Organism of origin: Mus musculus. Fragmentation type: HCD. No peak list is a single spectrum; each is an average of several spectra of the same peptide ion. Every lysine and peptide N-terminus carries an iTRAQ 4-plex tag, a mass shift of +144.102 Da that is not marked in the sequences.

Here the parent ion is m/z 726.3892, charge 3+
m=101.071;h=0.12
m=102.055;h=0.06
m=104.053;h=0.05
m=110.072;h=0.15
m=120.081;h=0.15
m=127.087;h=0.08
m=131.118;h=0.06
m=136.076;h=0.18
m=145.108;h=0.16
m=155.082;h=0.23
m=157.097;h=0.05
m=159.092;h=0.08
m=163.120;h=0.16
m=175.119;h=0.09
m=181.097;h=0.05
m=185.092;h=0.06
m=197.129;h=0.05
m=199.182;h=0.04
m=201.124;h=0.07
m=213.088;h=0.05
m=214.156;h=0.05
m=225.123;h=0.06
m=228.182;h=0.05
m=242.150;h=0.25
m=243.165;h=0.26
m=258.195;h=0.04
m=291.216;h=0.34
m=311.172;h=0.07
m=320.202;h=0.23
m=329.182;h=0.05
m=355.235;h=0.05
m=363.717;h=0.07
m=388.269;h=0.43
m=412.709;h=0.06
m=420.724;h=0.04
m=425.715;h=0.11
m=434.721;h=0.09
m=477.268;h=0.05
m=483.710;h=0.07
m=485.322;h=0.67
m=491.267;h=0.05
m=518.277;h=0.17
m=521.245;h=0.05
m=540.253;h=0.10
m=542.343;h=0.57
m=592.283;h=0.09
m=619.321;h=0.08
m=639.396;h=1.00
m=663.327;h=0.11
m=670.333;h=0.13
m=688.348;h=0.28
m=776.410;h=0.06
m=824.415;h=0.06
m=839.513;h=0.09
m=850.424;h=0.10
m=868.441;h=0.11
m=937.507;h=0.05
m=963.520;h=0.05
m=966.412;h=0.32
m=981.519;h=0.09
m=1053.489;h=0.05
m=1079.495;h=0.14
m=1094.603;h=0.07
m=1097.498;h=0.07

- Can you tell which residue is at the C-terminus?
  Lysine [K].

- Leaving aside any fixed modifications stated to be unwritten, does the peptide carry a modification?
  Yes (phosphorylation on S5).

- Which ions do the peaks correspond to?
  291.216 [y1]; 388.269 [y2]; 485.322 [y3]; 243.165 [y3++]; 542.343 [y4]; 639.396 [y5]; 320.202 [y5++]; 363.717 [y6++]; 839.513 [y7]; 258.195 [b1]; 518.277 [b3]; 619.321 [b4]; 688.348 [b5-H3PO4]; 966.412 [b7-H2O]; 1079.495 [b8-H2O]; 127.087 [int(PG-CO)]; 155.082 [int(PG)]; 157.097 [int(SP-CO)]; 185.092 [int(SP)]; 201.124 [int(IS)]; 214.156 [int(LQ-CO)]; 242.150 [int(LQ)]; 311.172 [int(QIS-H2O)]; 329.182 [int(QIS)]; 355.235 [int(LLQ)]; 101.071 [imm. Q]; 102.055 [imm. E]; 104.053 [imm. M]; 145.108 [whole tag]

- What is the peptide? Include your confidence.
  IMETS(+79.97)PTLLQISPGPPK (0.98)